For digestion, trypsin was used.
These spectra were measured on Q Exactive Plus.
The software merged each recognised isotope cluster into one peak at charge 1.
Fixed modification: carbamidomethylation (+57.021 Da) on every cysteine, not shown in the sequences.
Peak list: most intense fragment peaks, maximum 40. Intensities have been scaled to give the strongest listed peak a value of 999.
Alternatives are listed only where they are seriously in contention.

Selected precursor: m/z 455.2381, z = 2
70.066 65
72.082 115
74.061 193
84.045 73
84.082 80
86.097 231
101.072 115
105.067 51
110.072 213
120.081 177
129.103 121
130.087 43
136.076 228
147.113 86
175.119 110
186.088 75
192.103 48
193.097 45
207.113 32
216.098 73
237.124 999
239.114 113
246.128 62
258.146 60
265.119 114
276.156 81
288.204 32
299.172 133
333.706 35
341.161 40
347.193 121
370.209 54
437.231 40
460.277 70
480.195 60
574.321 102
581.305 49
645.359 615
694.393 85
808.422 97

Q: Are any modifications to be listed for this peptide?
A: No, none to report.

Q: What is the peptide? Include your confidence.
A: {"TYANLAEK": "very high, 99%"}

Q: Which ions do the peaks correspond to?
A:
- 74.061: a1
- 84.045: imm E-H2O
- 84.082: imm K-NH3
- 86.097: imm L/I
- 129.103: y1-H2O
- 130.087: y1-NH3
- 136.076: imm Y
- 147.113: y1
- 186.088: int(AN)
- 237.124: a2
- 258.146: y2-H2O
- 265.119: b2
- 276.156: y2
- 299.172: int(ANL)
- 347.193: y3
- 370.209: int(ANLA)
- 460.277: y4
- 574.321: y5
- 645.359: y6
- 808.422: y7

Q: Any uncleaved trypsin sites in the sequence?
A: Count: 0.

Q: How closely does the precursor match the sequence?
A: +1.4 ppm, based on a calculated m/z of 455.2374.

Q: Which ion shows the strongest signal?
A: The signal at m/z 237.124 is annotated a2: the first 2 residues (TY), charge 1+, minus CO.

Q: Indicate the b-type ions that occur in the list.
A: b2.